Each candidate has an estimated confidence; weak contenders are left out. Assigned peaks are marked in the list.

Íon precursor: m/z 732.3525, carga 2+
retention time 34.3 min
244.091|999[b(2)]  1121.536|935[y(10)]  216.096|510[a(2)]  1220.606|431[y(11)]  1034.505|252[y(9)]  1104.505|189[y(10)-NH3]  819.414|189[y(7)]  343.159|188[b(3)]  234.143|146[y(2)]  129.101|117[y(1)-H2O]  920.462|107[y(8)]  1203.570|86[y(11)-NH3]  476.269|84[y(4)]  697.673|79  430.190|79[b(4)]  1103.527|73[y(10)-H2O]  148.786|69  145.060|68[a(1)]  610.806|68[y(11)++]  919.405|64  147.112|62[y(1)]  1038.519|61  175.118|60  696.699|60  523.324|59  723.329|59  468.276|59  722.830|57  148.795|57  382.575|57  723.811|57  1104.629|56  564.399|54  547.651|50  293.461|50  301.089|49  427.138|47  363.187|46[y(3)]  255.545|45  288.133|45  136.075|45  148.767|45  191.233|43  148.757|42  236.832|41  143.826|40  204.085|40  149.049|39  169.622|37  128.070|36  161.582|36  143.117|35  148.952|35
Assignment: [+57.0215]-DAVSNTTNQLESK - medium, 65% or D[+57.0215]AVSNTTNQLESK - very low, 10%
Observed mass: 1462.690 Da

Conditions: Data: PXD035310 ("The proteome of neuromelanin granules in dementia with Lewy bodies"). Species: Homo sapiens. The proteins underwent trypsin digestion. Recorded with HCD fragmentation (instrument: Orbitrap Fusion Lumos).